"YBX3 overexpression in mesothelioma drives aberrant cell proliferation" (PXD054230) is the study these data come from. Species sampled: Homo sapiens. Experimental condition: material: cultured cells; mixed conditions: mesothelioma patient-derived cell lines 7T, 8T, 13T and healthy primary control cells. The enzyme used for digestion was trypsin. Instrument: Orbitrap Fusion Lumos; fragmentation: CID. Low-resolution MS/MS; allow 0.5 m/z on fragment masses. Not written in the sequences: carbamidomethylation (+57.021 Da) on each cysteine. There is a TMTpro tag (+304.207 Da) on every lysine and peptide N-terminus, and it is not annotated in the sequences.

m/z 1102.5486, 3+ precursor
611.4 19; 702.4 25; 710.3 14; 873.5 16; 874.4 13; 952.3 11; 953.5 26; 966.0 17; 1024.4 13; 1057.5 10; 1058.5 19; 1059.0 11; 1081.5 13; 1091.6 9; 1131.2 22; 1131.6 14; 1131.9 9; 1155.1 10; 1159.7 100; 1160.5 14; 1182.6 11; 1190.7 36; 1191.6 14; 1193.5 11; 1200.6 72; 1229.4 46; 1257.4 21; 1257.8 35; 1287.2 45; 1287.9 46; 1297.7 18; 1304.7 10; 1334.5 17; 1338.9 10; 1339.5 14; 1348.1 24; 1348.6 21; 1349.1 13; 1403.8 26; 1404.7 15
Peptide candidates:
1) LSGMLDGLVNVGWMDCATQDNLCK [90%]
Formula: C128[13C]14H231N33[15N]4O44S4
Mass error: +0.9 ppm
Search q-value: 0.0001
Protein: DnaJ homolog subfamily C member 10 (DNAJC10, Q8IXB1)
Position in protein: 279-302
Precursor neutral mass: 3304.624 Da
What each peak is:
mz,ion
611.4,y2
953.5,y5
1081.5,y6
1182.6,y7
952.3,y13++
1058.5,y15++
1193.5,y18++
1091.6,b8
1190.7,b9
1304.7,b10
1403.8,b11
1348.1,b22++
1191.6,b9 isotope
1404.7,b11 isotope